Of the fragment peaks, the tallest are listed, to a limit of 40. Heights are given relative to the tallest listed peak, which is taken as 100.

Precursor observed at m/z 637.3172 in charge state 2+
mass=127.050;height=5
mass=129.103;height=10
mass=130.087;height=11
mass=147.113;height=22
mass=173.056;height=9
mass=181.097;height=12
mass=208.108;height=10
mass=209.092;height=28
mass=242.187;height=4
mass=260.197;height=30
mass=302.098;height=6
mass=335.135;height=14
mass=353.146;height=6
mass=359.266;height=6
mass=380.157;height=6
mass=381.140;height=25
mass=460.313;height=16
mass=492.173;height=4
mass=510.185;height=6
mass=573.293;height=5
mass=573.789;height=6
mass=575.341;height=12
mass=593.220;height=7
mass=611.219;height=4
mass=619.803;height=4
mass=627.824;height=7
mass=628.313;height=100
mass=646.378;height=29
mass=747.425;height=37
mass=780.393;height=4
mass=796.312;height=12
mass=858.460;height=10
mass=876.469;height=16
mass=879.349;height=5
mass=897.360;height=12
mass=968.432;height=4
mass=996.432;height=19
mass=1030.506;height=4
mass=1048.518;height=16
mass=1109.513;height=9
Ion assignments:
  147.113 y1 +K
  260.197 y2 +L
  359.266 y3 +V
  460.313 y4 +T
  575.341 y5 +D
  646.378 y6 +A
  747.425 y7 +T
  876.469 y8 +E
  1048.518 y10 +GN[+0.9840]
  573.293 y11²⁺ +P
  129.103 y1-H2O
  130.087 y1-NH3
  242.187 y2-H2O
  858.460 y8-H2O
  1030.506 y10-H2O
  208.108 b2-H2O
  209.092 b2-NH3
  380.157 b4-H2O
  381.140 b4-NH3
  510.185 b5-NH3
  796.312 b8-H2O
  897.360 b9-H2O
  996.432 b10-H2O
  1109.513 b11-H2O
  628.313 parent-H2O²⁺
  173.056 int GN[+0.9840]
  302.098 int GN[+0.9840]E
  573.789 y11²⁺ M+1
Rank 1: QPGN[+0.9840]ETADTVLK - 0.99
Modifications: deamidation on N4
Elemental formula: C53H88N14O22
Precursor mass error: +0.1 ppm
Explained intensity: 86%
Bond coverage: 10 of 11
From protein: Prefoldin subunit 3 (VBP1, P61758)
Protein positions: 40-51
Taxon: Homo sapiens
Measured neutral mass: 1272.620 Da
Order taken from the database: G3-N4

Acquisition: The sample is from Homo sapiens. Protease used: trypsin. Acquired with HCD fragmentation.